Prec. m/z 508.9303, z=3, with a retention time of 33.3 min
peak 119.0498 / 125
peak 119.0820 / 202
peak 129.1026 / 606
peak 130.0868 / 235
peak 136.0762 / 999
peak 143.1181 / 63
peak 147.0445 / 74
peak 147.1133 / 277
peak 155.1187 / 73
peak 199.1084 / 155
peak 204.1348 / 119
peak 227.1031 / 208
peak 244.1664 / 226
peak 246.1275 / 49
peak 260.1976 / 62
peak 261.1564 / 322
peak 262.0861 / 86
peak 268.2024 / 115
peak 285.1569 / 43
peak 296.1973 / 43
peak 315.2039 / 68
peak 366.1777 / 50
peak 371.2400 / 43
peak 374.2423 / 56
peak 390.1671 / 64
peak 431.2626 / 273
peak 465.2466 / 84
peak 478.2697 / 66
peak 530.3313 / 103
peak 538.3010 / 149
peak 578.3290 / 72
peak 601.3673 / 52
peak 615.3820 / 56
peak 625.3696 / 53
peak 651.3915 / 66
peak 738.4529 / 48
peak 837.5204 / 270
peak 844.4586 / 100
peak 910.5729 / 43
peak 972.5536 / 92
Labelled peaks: y1+ 147.1133, y2+ 204.1348, y3+ 261.1564, y4+ 374.2423, y5+ 431.2626, y6+ 530.3313, y7+ 601.3673, y9+ 844.4586, y10+ 972.5536, b3+ 390.1671, y1-H2O+ 129.1026, y1-NH3+ 130.0868, y10-NH3++ 478.2697, int. PE-CO 199.1084, int. PE 227.1031, int. NAV 285.1569, imm Y 136.0762
Leading candidate: YPEYKENAVGIGGK
Probability correct: 0.99
Chemical formula: C69H105N17O22
Explained intensity: 64%
Bonds covered: 10 of 13
Neutral mass: 1523.769 Da

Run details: Sample details: material: cell pellet. Peptides were generated by digestion with trypsin. Acquisition was done on Q Exactive.